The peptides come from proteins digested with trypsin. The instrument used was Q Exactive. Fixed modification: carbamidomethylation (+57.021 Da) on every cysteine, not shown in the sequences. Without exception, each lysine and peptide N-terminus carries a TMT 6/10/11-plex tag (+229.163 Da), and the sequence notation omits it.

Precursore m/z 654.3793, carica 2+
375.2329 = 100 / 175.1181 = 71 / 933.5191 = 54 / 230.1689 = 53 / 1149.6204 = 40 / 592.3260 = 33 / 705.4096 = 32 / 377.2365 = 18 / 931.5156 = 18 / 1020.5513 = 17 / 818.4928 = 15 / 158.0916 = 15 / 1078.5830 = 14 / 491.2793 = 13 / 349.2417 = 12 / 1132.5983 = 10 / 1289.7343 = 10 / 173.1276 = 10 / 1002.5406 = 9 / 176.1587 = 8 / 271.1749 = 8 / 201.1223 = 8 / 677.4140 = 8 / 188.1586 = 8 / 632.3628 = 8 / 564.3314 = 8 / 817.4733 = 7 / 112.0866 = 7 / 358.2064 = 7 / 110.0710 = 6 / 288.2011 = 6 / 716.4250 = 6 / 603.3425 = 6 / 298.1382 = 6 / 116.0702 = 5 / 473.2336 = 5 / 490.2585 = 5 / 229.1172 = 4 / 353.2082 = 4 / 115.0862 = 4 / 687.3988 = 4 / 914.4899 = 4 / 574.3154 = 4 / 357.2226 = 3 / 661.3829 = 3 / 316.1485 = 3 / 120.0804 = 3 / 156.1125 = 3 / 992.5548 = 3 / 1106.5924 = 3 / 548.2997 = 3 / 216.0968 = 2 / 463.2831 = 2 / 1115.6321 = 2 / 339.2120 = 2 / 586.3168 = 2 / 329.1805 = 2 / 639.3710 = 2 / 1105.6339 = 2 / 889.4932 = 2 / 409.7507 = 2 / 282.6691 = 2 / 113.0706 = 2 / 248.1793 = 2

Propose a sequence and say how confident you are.
FNTILDSLR
Reliability: confident
Next best: none

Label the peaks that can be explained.
imm. R-NH3 = 112.0866 | imm. F = 120.0804 | y1-NH3 = 158.0916 | internal-SL-CO = 173.1276 | y1 = 175.1181 | internal-SL = 201.1223 | internal-NT = 216.0968 | internal-LD = 229.1172 | whole tag = 230.1689 | y2-NH3 = 271.1749 | y2 = 288.2011 | internal-LDS-H2O = 298.1382 | internal-LDS = 316.1485 | internal-NTI = 329.1805 | a1 = 349.2417 | y3-H2O = 357.2226 | y3-NH3 = 358.2064 | y3 = 375.2329 | b1 = 377.2365 | a2 = 463.2831 | y4-NH3 = 473.2336 | y4 = 490.2585 | b2 = 491.2793 | a3 = 564.3314 | b3-H2O = 574.3154 | y5-NH3 = 586.3168 | b3 = 592.3260 | y5 = 603.3425 | a4 = 677.4140 | b4-H2O = 687.3988 | b4 = 705.4096 | y6 = 716.4250 | y7 = 817.4733 | b5 = 818.4928 | y8-NH3 = 914.4899 | y8 = 931.5156 | b6 = 933.5191 | a7 = 992.5548 | b7-H2O = 1002.5406 | b7 = 1020.5513 | b8-H2O = 1115.6321